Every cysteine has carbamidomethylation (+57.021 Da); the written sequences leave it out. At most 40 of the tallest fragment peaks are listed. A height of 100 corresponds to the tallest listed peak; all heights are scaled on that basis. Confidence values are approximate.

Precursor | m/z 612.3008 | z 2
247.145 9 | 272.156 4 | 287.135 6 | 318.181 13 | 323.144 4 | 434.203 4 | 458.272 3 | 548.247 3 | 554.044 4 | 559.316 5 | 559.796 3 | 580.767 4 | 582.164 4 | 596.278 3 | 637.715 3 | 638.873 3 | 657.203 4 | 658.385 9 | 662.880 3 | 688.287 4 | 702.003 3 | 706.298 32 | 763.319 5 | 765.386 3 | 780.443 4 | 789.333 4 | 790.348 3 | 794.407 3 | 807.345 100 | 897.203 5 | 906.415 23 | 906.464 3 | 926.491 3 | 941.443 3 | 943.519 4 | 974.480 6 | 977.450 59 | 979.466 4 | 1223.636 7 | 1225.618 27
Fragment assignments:
* 247.145 = b2
* 318.181 = b3
* 688.287 = y6-H2O
* 706.298 = y6
* 789.333 = y7-H2O
* 807.345 = y7
* 906.415 = y8
* 977.450 = y9
ID: FVAVTGTEEDR - 90%
Monoisotopic mass: 1222.5830 Da
Share of listed intensity explained: 62%
Bonds covered: 4 of 10
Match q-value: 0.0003
Protein: NSFL1 cofactor p47 (Nsfl1c, Q9CZ44)
Residues: 12-22
Taxon: Mus musculus
Measured neutral mass: 1222.587 Da
Peptide ends: one end was not made by the enzyme
Stretches of unproven order: F1-V2, G6-R11

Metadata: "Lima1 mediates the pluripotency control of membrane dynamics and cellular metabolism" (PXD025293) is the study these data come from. Derived from Mus musculus. Recorded for this sample: treatment: proximity-dependent biotinylation of Lima1 interactors; extract: anti-biotin antibody enrichment of biotinylated peptides. Protein digestion was performed with trypsin. Acquisition was done on timsTOF Pro. Peaks come from MaxQuant's processed lists, in which most multiply charged fragments are given as 1+.